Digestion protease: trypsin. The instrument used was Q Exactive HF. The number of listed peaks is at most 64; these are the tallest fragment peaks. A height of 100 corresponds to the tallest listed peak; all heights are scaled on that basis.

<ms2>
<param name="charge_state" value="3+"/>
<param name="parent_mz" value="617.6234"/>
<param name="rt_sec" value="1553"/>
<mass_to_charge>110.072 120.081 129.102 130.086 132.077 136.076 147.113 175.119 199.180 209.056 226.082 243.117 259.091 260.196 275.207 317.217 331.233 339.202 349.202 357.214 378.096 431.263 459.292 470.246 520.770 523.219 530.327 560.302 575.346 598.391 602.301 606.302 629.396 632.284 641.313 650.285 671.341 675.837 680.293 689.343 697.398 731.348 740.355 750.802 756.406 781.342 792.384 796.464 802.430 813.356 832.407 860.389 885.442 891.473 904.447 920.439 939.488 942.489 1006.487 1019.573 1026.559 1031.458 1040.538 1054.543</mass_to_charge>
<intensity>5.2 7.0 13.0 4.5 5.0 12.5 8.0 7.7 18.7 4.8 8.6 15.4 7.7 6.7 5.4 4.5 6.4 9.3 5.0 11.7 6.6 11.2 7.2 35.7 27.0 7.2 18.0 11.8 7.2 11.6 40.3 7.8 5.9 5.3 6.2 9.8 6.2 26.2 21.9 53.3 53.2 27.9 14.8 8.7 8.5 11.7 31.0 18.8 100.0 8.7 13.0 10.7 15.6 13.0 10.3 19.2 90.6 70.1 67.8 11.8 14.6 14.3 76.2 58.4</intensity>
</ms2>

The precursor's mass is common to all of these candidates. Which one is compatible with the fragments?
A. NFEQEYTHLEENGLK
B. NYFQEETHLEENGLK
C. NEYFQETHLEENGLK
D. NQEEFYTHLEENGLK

Candidate D. Number of matched b and y ions: 12 for A, 11 for B, 11 for C and 14 for D.

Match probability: 0.99
Annotated peaks:
110.072 immonium H
120.081 immonium F
129.102 y1-H2O
130.086 y1-NH3
136.076 immonium Y
147.113 y1
226.082 b2-NH3
259.091 int EE
260.196 y2
317.217 y3
431.263 y4
470.246 y8++
520.770 y9++
560.302 y5
602.301 y10++
671.341 y6-H2O
675.837 y11++
689.343 y6
731.348 y12-H2O++
740.355 y12++
802.430 y7
860.389 y14-NH3++
939.488 y8
1040.538 y9